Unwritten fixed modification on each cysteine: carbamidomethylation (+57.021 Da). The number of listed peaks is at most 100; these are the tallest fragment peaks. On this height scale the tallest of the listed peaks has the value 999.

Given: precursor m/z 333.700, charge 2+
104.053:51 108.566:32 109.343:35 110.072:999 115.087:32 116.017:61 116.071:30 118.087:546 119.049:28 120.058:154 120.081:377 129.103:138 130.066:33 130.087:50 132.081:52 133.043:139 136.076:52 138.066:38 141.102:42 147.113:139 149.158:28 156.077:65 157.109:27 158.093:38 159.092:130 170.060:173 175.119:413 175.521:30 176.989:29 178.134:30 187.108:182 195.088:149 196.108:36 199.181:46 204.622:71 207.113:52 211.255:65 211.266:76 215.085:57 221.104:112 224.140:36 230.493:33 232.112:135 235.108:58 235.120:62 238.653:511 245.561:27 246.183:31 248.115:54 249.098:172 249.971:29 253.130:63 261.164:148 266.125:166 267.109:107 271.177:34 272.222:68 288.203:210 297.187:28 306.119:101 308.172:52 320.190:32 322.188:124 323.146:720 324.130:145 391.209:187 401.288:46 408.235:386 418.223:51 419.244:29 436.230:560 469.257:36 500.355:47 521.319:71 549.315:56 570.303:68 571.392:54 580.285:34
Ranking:
1) GAHGIIV, 85%
Modifications: none
Calculated monoisotopic mass: 665.3861 Da
Share of listed intensity explained: 38%
Precursor neutral mass: 665.385 Da
Order not fixed by the main ion series: G1-H3
Assigned peaks:
m/z 110.072: imm. H
m/z 118.087: y1
m/z 248.115: b3-18
m/z 266.125: b3
m/z 308.172: HGI internal
m/z 323.146: b4
m/z 408.235: a5
m/z 418.223: b5-18
m/z 436.230: b5
m/z 521.319: a6
m/z 549.315: b6

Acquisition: The sample comes from Homo sapiens. Label-free quantitative proteomics of microvessels isolated from human brain samples to measure drug-metabolizing enzymes, transporters and other proteins for use in physiologically based pharmacokinetic models. The samples are individual donor brains. The sample: material: brain microvessels; extract: tryptic peptides (FASP). Proteolysis was carried out with trypsin. Measured on Q Exactive HF (HCD).